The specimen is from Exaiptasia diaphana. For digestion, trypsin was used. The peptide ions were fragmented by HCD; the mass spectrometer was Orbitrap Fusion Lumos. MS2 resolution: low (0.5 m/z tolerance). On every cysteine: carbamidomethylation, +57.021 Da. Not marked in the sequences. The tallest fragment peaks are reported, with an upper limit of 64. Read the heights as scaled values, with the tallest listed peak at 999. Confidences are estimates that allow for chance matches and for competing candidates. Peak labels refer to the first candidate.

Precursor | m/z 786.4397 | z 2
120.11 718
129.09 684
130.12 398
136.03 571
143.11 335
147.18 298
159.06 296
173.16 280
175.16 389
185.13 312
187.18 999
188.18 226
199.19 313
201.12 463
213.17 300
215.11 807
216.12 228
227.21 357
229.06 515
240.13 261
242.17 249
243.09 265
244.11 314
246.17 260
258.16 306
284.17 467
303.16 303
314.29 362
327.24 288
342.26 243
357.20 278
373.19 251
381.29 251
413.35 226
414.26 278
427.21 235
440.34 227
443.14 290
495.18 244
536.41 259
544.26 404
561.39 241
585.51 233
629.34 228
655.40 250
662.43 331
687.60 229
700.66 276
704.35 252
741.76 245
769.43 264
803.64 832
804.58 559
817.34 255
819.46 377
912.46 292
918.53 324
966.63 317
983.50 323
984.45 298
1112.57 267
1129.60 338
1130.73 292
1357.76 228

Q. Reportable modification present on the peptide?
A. None.

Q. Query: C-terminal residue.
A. The residue is lysine (K).

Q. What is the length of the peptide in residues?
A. Number of residues: 13.

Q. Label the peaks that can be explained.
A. 129.09 = y1-H2O | 136.03 = imm. Y | 147.18 = y1 | 187.18 = a2 | 215.11 = b2 | 242.17 = y2-H2O | 243.09 = y2-NH3 | 314.29 = b3 | 443.14 = b4 | 536.41 = y4 | 769.43 = b6 | 803.64 = y7 | 804.58 = y7+i | 966.63 = y8 | 1112.57 = y9-NH3 | 1129.60 = y9 | 1130.73 = y9+i | 1357.76 = y11

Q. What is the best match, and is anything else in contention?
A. TIVEYYPGLLYLK (98%)